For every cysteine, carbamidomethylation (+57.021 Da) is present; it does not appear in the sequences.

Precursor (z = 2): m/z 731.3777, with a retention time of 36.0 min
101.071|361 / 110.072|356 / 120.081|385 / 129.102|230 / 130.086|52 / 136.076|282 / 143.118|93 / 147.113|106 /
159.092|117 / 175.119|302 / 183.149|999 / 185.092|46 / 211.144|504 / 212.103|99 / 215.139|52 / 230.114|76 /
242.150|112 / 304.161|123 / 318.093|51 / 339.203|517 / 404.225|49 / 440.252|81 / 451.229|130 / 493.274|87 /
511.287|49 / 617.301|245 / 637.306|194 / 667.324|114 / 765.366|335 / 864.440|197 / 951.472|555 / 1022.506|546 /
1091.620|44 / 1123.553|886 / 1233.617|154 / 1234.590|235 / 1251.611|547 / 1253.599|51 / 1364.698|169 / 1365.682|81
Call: PLQTASVQWFER
Reliability: secure, 99%
Modifications: none; Monoisotopic mass: 1460.7412 Da; Error: -0.3 ppm; Matched intensity: 82%; Precursor neutral mass: 1460.741 Da
Ion assignments: 175.119 = y(1) +R, 304.161 = y(2) +E, 451.229 = y(3) +F, 637.306 = y(4) +W, 765.366 = y(5) +Q, 864.440 = y(6) +V, 951.472 = y(7) +S, 1022.506 = y(8) +A, 1123.553 = y(9) +T, 1251.611 = y(10) +Q, 1364.698 = y(11) +L, 211.144 = b(2) +PL, 339.203 = b(3) +Q, 440.252 = b(4) +T, 511.287 = b(5) +A, 1234.590 = y(10)-NH3, 617.301 = y(10)-H2O(2+), 493.274 = b(5)-H2O, 183.149 = a(2), 212.103 = QT-H2O internal, 230.114 = QT internal, 242.150 = LQ internal, 101.071 = Q immonium, 120.081 = F immonium, 159.092 = W immonium

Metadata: In terms of species, the sample is from Homo sapiens. Sample conditions: run type: fraction series; strain: Hep3B; material: cells; health: hepatocellular carcinoma; method: Q Exactive, data-dependent LC-MS/MS; fraction: fraction 17. Fragmentation | HCD.